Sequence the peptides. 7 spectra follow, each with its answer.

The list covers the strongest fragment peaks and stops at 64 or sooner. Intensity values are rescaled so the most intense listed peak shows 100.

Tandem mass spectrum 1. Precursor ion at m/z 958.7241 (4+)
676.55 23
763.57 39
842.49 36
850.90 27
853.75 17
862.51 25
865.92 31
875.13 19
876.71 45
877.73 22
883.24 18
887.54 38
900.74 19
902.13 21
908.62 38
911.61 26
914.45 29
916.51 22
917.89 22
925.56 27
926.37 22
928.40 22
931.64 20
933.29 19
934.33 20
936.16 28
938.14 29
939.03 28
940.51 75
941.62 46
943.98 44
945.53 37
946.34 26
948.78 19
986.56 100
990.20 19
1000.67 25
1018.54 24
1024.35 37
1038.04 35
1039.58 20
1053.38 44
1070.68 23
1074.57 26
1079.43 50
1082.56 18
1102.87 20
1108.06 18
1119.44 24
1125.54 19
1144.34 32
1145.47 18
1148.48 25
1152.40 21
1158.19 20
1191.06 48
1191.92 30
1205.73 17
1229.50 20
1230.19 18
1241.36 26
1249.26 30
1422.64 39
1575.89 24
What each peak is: {"676.55": "y6", "763.57": "y7", "876.71": "y8", "1152.40": "y23 2+", "945.53": "y28 3+", "1070.68": "b10", "1148.48": "b22 2+", "1205.73": "b23 2+", "1249.26": "b24 2+", "862.51": "b25 3+", "948.78": "b28 3+", "986.56": "b29 3+", "1422.64": "b28 2+ or y14", "877.73": "y8 iso1"}
What it could be:
1) IPESIM(ox)KPSASQDEAKPVVDGVDSSGSDLLSSEVVDK [90%]

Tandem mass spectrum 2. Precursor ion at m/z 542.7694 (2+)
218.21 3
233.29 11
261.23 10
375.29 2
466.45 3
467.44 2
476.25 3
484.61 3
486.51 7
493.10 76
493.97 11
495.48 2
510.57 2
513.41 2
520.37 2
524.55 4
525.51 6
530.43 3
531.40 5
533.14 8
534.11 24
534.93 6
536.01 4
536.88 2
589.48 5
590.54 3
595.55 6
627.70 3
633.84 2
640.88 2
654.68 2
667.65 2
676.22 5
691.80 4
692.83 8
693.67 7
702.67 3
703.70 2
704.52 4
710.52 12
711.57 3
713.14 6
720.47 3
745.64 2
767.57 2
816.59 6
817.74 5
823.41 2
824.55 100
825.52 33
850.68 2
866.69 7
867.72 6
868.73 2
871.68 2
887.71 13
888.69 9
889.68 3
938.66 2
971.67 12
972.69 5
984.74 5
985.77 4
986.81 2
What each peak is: {"218.21": "y2", "466.45": "y4", "595.55": "y5", "710.52": "y6", "824.55": "y7", "971.67": "y8", "261.23": "b2", "375.29": "b3", "720.47": "b6", "938.66": "b8", "233.29": "a2", "534.11": "prec-H2O 2+", "711.57": "y6 iso1", "825.52": "y7 iso1", "972.69": "y8 iso1"}
What it could be:
1) IFNDETFAK [99%]

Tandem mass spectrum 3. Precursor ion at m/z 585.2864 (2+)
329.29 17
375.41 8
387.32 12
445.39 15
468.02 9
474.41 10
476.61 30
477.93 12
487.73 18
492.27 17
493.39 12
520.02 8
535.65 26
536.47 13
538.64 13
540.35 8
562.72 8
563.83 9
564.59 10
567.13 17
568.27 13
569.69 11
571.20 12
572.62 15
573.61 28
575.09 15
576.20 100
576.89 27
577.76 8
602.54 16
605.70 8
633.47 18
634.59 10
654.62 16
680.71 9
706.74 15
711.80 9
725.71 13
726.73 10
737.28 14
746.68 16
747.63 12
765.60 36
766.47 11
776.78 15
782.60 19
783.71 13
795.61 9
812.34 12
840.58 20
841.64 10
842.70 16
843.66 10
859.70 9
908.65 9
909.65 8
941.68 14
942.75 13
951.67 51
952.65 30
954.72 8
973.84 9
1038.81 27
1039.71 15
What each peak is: {"375.41": "y3", "474.41": "y4", "602.54": "y5", "765.60": "y6", "951.67": "y7", "476.61": "y7 2+", "1038.81": "y8", "520.02": "y8 2+", "795.61": "b6", "908.65": "b7", "387.32": "b3-H2O", "540.35": "a4", "576.20": "prec-H2O 2+", "766.47": "y6 iso1", "952.65": "y7 iso1", "1039.71": "y8 iso1"}
What it could be:
1) MSWYQVLDK [99%]

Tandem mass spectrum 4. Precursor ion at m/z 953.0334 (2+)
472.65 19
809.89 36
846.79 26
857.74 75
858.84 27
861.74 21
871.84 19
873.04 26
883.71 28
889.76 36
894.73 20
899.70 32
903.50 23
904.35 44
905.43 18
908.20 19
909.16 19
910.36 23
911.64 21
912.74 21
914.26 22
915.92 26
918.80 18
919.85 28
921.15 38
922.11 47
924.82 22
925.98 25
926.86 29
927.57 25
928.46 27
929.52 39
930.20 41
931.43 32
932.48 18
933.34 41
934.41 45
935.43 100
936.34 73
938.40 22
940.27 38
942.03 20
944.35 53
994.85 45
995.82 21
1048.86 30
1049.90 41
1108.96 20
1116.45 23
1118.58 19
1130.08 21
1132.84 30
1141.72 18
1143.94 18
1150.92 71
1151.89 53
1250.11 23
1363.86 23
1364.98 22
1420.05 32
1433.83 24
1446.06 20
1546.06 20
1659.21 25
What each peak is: {"857.74": "y8", "994.85": "y9", "1150.92": "y11", "1250.11": "y12", "1363.86": "y13", "846.79": "y17 2+", "911.64": "b10", "1048.86": "b11", "1446.06": "b15", "1546.06": "y15-H2O", "883.71": "a10", "894.73": "b10-NH3 or y18-H2O 2+", "944.35": "prec-H2O 2+", "858.84": "y8 iso1", "995.82": "y9 iso1", "1151.89": "y11 iso1", "1364.98": "y13 iso1"}
What it could be:
1) VNGATVNVGVHPSNVVITK [90%]

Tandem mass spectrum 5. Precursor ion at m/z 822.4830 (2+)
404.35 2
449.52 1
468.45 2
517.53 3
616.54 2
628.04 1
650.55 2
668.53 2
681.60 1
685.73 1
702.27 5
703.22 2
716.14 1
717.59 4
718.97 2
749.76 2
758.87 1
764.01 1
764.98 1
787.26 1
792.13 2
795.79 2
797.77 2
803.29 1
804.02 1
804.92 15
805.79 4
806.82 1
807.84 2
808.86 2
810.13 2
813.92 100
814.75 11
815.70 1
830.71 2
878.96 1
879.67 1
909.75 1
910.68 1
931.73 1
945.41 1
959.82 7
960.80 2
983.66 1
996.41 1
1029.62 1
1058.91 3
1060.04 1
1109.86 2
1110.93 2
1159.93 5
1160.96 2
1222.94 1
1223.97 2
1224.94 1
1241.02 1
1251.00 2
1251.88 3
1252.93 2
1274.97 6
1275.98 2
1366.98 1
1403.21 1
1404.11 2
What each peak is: {"404.35": "y4", "517.53": "y5", "616.54": "y6", "717.59": "y7", "959.82": "y9", "1058.91": "y10", "1159.93": "y11", "1274.97": "y12", "702.27": "y13 2+", "468.45": "b4-NH3", "1223.97": "b11-NH3", "813.92": "prec-H2O 2+", "960.80": "y9 iso1", "1060.04": "y10 iso1", "1160.96": "y11 iso1", "1224.94": "b11-NH3 iso1", "1275.98": "y12 iso1"}
What it could be:
1) QLKDTVELTVISIGK [99%]

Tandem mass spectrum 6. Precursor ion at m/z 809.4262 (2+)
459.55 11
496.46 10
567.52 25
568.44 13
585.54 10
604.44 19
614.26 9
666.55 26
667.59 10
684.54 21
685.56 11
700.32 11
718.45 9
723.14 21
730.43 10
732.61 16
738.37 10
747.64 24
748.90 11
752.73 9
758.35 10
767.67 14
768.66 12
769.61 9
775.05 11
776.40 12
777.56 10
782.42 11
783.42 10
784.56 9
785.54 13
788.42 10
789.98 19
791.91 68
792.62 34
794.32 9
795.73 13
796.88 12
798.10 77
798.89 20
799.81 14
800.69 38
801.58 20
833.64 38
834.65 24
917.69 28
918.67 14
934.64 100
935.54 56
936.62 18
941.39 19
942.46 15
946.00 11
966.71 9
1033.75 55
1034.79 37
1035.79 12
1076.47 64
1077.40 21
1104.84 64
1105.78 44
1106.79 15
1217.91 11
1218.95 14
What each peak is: {"604.44": "y5", "732.61": "y6", "833.64": "y7", "934.64": "y8", "1033.75": "y9", "1104.84": "y10", "1217.91": "y11", "585.54": "b6", "684.54": "b7", "785.54": "b8", "496.46": "b5-H2O", "567.52": "b6-H2O", "666.55": "b7-H2O", "767.67": "b8-H2O", "800.69": "prec-H2O 2+", "667.59": "b7-H2O iso1", "685.56": "b7 iso1", "834.65": "y7 iso1", "935.54": "y8 iso1", "1034.79": "y9 iso1", "1105.78": "y10 iso1"}
What it could be:
1) EGTLLAVTTQDNSIR [99%]

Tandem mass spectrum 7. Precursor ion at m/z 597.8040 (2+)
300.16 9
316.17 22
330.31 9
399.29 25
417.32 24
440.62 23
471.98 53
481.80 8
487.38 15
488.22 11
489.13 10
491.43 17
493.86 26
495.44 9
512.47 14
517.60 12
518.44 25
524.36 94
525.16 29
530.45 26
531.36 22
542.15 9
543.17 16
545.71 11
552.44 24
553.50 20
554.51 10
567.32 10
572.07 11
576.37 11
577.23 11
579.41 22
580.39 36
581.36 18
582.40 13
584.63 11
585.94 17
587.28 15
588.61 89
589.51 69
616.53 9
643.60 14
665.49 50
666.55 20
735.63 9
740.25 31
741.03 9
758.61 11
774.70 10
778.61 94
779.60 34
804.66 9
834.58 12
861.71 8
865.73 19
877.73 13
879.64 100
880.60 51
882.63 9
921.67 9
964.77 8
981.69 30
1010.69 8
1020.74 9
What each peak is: {"552.44": "y4", "665.49": "y5", "778.61": "y6", "877.73": "y7", "964.77": "y8", "417.32": "b4", "530.45": "b5", "300.16": "b3-H2O", "399.29": "b4-H2O", "512.47": "b5-H2O", "588.61": "prec-H2O 2+", "666.55": "y5 iso1", "779.60": "y6 iso1"}
What it could be:
1) DDSVIIDYVR [99%]

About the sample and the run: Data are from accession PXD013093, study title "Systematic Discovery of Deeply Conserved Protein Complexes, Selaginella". The sample material stems from Selaginella moellendorffii. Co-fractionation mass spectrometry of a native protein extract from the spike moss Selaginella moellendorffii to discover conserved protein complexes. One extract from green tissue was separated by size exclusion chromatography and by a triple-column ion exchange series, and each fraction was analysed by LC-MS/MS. The protease used was trypsin. What were the spectra measured on? Orbitrap Fusion Lumos. Fragments were measured at unit resolution, so match them within 0.5 m/z.